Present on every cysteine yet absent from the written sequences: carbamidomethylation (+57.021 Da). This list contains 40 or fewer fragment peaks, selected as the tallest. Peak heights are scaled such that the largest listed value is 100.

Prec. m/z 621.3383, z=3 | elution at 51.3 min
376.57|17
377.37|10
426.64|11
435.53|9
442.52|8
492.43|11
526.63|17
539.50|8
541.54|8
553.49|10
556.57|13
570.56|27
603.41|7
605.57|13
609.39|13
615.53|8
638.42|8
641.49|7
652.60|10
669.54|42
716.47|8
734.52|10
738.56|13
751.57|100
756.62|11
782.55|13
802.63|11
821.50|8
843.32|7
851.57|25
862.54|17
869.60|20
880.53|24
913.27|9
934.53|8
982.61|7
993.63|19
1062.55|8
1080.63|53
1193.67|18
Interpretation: [+42.0106]-AKAEQVLSLEPQHELK, 0.99
Mods: acetylation on the N-terminus
Elemental formula: C82H136N22O27
Monoisotopic mass: 1860.9945 Da
Matched intensity: 57%
Cleavages seen: 6 of 15
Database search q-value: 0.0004
Observed mass: 1860.993 Da
Order taken from the database: A1-E4, Q5-V6, P11-K16
Labelled peaks:
376.57|17 y_6^2
377.37|10 unassigned
426.64|11 unassigned
435.53|9 b_8^2
442.52|8 b_4
492.43|11 unassigned
526.63|17 unassigned
539.50|8 unassigned
541.54|8 unassigned
553.49|10 unassigned
556.57|13 b_10^2
570.56|27 unassigned
603.41|7 unassigned
605.57|13 unassigned
609.39|13 unassigned
615.53|8 precursor-18^3
638.42|8 unassigned
641.49|7 a_6
652.60|10 unassigned
669.54|42 unassigned
716.47|8 unassigned
734.52|10 y_6-17
738.56|13 unassigned
751.57|100 y_6
756.62|11 unassigned
782.55|13 b_7
802.63|11 unassigned
821.50|8 unassigned
843.32|7 unassigned
851.57|25 b_8-18
862.54|17 y_7-18
869.60|20 b_8
880.53|24 y_7
913.27|9 unassigned
934.53|8 unassigned
982.61|7 b_9
993.63|19 y_8
1062.55|8 unassigned
1080.63|53 y_9
1193.67|18 y_10

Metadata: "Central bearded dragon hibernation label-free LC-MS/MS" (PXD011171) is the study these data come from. Sample species: Pogona vitticeps. Enzyme: trypsin. Acquisition instrument: Orbitrap Fusion Lumos. Expect fragment mass errors of up to 0.5 m/z.